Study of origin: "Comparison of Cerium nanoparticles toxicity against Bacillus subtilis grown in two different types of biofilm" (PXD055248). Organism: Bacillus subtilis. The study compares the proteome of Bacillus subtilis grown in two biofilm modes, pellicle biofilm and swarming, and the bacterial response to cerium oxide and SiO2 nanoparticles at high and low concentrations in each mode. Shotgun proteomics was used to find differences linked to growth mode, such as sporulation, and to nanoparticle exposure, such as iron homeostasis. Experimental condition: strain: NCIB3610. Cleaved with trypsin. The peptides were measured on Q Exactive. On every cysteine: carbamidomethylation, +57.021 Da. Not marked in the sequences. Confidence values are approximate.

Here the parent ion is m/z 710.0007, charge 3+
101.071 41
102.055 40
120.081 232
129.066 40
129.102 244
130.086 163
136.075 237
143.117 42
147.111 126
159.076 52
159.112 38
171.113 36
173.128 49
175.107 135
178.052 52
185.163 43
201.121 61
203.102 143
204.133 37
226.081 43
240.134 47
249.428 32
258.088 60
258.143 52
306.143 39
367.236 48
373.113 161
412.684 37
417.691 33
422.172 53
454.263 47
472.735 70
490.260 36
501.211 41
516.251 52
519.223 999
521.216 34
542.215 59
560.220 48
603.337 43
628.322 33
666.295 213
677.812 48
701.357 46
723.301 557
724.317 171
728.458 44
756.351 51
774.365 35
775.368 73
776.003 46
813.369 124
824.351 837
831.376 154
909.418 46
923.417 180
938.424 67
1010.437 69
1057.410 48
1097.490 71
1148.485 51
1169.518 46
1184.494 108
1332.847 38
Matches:
1. TTNSSSPVGLSSSVTGFPCDK	0.99
PTMs: only the fixed ones
Monoisotopic mass: 2126.9790 Da
Precursor error: +0.6 ppm
Intensity explained: 73%
Protein: Extracellular metalloprotease (mpr, P39790)
Precursor neutral mass: 2126.980 Da
Labelled peaks:
101.071 41 ?
102.055 40 ?
120.081 232 imm F
129.066 40 ?
129.102 244 y1-18
130.086 163 y1-17
136.075 237 ?
143.117 42 GL-28 internal
147.111 126 y1
159.076 52 TG internal
159.112 38 ?
171.113 36 GL internal
173.128 49 LS-28 internal
175.107 135 a2
178.052 52 ?
185.163 43 ?
201.121 61 LS internal
203.102 143 b2
204.133 37 ?
226.081 43 ?
240.134 47 GLS-18 internal
249.428 32 ?
258.088 60 PC internal
258.143 52 GLS internal
306.143 39 TGF internal
367.236 48 ?
373.113 161 PCD internal
412.684 37 y7(2+)
417.691 33 ?
422.172 53 y3
454.263 47 PVGLS internal
472.735 70 ?
490.260 36 ?
501.211 41 y4-18
516.251 52 ?
519.223 999 y4
521.216 34 ?
542.215 59 ?
560.220 48 b6-18
603.337 43 ?
628.322 33 ?
666.295 213 y5
677.812 48 y13(2+)
701.357 46 ?
723.301 557 y6
724.317 171 ?
728.458 44 ?
756.351 51 b8-18
774.365 35 b8
775.368 73 ?
776.003 46 ?
813.369 124 b9-18
824.351 837 y7
831.376 154 b9
909.418 46 ?
923.417 180 y8
938.424 67 ?
1010.437 69 ?
1057.410 48 ?
1097.490 71 y10
1148.485 51 ?
1169.518 46 ?
1184.494 108 ?
1332.847 38 ?